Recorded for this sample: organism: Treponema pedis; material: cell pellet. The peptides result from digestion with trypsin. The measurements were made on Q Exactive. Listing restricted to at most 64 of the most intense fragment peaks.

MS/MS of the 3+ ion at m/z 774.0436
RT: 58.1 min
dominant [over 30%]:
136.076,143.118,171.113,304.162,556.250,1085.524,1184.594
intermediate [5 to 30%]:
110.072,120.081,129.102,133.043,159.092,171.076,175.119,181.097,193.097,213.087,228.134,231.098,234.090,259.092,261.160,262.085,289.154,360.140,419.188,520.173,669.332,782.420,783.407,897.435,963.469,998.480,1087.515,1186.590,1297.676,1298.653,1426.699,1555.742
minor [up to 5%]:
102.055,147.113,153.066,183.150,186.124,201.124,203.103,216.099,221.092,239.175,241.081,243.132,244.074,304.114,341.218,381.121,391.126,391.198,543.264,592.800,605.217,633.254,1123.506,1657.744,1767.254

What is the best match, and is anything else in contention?
GILGYC(+57.02)TEEIVSTDIIHDER - almost certain, 99%

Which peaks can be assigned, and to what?
E immonium	102.055
H immonium	110.072
C(cam) immonium	133.043
Y immonium	136.076
a2	143.118
b2	171.113
y1	175.119
int(GY-28)	193.097
int(TE-28)	203.103
int(TE-18)	213.087
int(GY)	221.092
int(TE)	231.098
int(C(+57.02)T-28)	234.090
int(EE-18)	241.081
int(EI)	243.132
int(C(+57.02)T-18)	244.074
int(EE)	259.092
int(C(+57.02)T)	262.085
int(STD)	304.114
y2	304.162
b4	341.218
int(TEE)	360.140
int(GYC(+57.02))	381.121
int(C(+57.02)TE)	391.126
y3	419.188
int(C(+57.02)TEE)	520.173
y9^2+	543.264
y4	556.250
y10^2+	592.800
y5	669.332
y6	782.420
y7	897.435
y8	998.480
y9	1085.524
y10	1184.594
y11	1297.676
y12	1426.699
y13	1555.742

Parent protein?
Glyceraldehyde-3-phosphate dehydrogenase (gap, S5ZNU1, Treponema pedis), residues 304 to 323.